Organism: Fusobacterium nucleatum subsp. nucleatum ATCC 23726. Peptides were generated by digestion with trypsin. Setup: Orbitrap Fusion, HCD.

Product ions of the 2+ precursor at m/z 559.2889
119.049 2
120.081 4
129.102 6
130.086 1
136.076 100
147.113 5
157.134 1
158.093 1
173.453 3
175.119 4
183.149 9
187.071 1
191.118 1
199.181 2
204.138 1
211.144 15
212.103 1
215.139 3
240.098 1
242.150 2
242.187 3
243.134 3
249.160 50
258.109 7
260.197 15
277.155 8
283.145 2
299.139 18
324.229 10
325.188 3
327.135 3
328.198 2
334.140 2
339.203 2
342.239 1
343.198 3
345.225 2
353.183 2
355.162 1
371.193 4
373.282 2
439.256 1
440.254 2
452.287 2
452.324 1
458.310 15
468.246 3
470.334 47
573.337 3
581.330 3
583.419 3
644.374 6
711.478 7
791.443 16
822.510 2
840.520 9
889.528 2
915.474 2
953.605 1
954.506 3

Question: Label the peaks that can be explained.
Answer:
y1 175.119
y3 345.225
y4 458.310
y5 573.337
y6 644.374
y7 791.443
y8 954.506
b2 327.135
y1-NH3 158.093
y3-NH3 328.198
a2 299.139
internal AD 187.071
internal FAD 334.140
Imm-F 120.081
Imm-Y 136.076

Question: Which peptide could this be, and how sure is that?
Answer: {"YYFADIGLR": "99%"}
Likely co-fragmented peptide: YLEGAIPILK, charge 2, m/z 558.84; its peaks: y1 147.113, y2 260.197, b2 277.155, y3 373.282, y4 470.334, y5 583.419, y7 711.478, y8 840.520, y9 953.605